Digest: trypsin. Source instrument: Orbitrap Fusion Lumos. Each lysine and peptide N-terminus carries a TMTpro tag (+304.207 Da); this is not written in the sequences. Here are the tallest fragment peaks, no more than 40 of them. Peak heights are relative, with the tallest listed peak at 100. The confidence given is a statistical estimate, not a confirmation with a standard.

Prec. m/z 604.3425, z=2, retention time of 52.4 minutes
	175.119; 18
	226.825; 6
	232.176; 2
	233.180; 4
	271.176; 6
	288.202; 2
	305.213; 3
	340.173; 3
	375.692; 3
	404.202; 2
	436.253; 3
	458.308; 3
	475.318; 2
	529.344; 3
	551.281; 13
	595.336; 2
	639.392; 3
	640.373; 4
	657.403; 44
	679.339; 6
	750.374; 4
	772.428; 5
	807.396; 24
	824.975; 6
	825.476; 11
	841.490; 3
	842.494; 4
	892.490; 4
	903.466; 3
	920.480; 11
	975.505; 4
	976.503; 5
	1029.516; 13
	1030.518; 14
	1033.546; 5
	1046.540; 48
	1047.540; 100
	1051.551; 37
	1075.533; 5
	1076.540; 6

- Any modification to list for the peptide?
  No, there is none to report.

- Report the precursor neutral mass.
  1206.670 Da, i.e. (m/z − 1.00728) × 2.

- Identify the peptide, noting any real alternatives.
  MDQAGIIR [99%]

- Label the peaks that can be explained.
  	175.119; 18 y1
	226.825; 6 n/a
	232.176; 2 n/a
	233.180; 4 n/a
	271.176; 6 y2-NH3
	288.202; 2 y2
	305.213; 3 cleaved tag
	340.173; 3 n/a
	375.692; 3 n/a
	404.202; 2 n/a
	436.253; 3 b1
	458.308; 3 y4
	475.318; 2 n/a
	529.344; 3 y5
	551.281; 13 b2
	595.336; 2 precursor-H2O²⁺
	639.392; 3 n/a
	640.373; 4 y6-NH3
	657.403; 44 y6
	679.339; 6 b3
	750.374; 4 b4
	772.428; 5 y7
	807.396; 24 b5
	824.975; 6 n/a
	825.476; 11 n/a
	841.490; 3 n/a
	842.494; 4 n/a
	892.490; 4 a6
	903.466; 3 n/a
	920.480; 11 b6
	975.505; 4 n/a
	976.503; 5 n/a
	1029.516; 13 n/a
	1030.518; 14 n/a
	1033.546; 5 n/a
	1046.540; 48 n/a
	1047.540; 100 n/a
	1051.551; 37 n/a
	1075.533; 5 n/a
	1076.540; 6 n/a